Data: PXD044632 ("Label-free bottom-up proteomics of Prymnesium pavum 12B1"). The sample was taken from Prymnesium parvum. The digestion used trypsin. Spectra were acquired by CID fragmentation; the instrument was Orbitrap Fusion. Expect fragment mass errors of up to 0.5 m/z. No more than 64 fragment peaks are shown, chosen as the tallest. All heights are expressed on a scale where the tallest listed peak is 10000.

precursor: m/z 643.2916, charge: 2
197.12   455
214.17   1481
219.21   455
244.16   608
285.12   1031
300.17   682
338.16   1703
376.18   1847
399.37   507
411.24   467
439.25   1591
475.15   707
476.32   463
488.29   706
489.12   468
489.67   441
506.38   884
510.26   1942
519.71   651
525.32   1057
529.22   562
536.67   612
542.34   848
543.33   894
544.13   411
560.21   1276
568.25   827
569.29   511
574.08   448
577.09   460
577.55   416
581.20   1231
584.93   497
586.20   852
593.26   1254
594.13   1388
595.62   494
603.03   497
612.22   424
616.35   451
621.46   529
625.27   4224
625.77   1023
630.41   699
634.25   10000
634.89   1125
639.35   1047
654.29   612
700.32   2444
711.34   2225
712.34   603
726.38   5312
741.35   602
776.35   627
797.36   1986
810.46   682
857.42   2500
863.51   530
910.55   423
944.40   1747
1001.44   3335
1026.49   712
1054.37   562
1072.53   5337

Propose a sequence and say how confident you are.
VNAGSMSEATYR (almost certain)

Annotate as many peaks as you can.
b2-NH3 at 197.12, b2 at 214.17, b3 at 285.12, y2 at 338.16, b5-H2O at 411.24, y3 at 439.25, y4 at 510.26, b6-H2O at 542.34, b6-NH3 at 543.33, b6-NH3 isotope at 544.13, b6 at 560.21, b7-NH3 at 630.41, precursor-H2O²⁺ at 634.25, y5 at 639.35, y6 at 726.38, b8 at 776.35, y7 at 857.42, y8 at 944.40, y9 at 1001.44, y10 at 1072.53